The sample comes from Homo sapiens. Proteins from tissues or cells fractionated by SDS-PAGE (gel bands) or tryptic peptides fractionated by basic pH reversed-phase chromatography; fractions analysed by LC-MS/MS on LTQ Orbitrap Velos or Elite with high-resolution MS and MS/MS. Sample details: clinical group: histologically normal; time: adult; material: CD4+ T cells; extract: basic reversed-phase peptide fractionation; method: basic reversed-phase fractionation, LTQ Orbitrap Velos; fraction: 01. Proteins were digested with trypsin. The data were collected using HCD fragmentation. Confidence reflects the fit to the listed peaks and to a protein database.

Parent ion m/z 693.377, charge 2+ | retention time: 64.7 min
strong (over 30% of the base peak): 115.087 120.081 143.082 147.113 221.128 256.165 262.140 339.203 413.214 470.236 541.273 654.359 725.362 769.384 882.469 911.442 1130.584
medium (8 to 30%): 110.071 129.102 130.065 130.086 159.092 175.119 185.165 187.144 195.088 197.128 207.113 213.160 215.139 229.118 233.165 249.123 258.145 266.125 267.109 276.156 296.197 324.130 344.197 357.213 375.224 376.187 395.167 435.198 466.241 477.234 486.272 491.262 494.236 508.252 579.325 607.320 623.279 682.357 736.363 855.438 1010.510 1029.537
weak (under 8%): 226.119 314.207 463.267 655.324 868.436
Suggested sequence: [+43.0058]-VITFIDLAGHEK
Match probability: 99%
Modified residues: carbamylation on the N-terminus | Formula: C63H100N16O19 | Calculated mass: 1384.7351 Da | Intensity explained: 70% | Precursor neutral mass: 1384.739 Da
Annotation:
a(1)+	115.087
b(1)+	143.082
b(3)-H2O+	339.203
b(2)+	256.165
y(7)+	769.384
y(4)+	470.236
y(8)+	882.469
y(3)+	413.214
internal TF-CO	221.128
F immonium	120.081
y(5)+	541.273
y(6)+	654.359
y(1)+	147.113
y(10)+	1130.584
y(9)+	1029.537
y(1)-H2O+	129.102
H immonium	110.071
y(1)-NH3+	130.086
internal TF	249.123
b(3)+	357.213
internal HE	267.109
internal GHE	324.130
internal GH	195.088
y(2)+	276.156
b(4)-H2O+	486.272
internal IT	215.139
internal IT-CO	187.144
internal IT-H2O	197.128
y(7)-H2O++	376.187
internal AGH	266.125
y(2)-H2O+	258.145
internal AGHE	395.167
internal TFID	477.234
internal ID	229.118